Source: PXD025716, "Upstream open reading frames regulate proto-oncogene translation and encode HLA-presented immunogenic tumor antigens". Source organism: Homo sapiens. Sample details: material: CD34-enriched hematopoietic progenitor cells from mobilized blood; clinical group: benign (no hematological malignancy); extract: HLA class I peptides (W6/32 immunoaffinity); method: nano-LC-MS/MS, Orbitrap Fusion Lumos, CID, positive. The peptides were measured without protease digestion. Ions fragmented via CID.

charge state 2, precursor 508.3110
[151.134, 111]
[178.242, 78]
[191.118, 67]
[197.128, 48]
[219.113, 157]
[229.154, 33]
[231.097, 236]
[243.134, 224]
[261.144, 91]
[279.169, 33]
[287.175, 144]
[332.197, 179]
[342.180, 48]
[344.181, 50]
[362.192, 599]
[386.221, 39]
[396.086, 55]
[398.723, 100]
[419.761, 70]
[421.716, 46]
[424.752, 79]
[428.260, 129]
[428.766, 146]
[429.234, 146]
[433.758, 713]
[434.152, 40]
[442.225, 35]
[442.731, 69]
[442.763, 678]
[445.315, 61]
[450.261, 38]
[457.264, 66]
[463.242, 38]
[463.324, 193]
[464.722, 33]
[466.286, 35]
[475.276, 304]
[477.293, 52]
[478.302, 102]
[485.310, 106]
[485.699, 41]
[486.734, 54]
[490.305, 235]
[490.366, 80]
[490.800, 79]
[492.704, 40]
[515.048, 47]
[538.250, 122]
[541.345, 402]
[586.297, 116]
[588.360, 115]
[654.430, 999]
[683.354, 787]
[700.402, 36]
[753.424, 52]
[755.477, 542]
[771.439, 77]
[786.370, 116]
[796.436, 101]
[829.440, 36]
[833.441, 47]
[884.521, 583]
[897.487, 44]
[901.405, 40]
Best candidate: SRLALLTEL 80%; alternatively LTRGIITEI 20%
The evidence is split between these peptides.
Neutral mass: 1014.607 Da
Annotated peaks (top candidate):
261.144: y2
362.192: y3
475.276: y4
588.360: y5
428.260: b4
541.345: b5
654.430: b6
755.477: b7
884.521: b8
442.763: b8++
243.134: y2-H2O
344.181: y3-H2O
457.264: y4-H2O
433.758: b8-H2O++
231.097: int. TE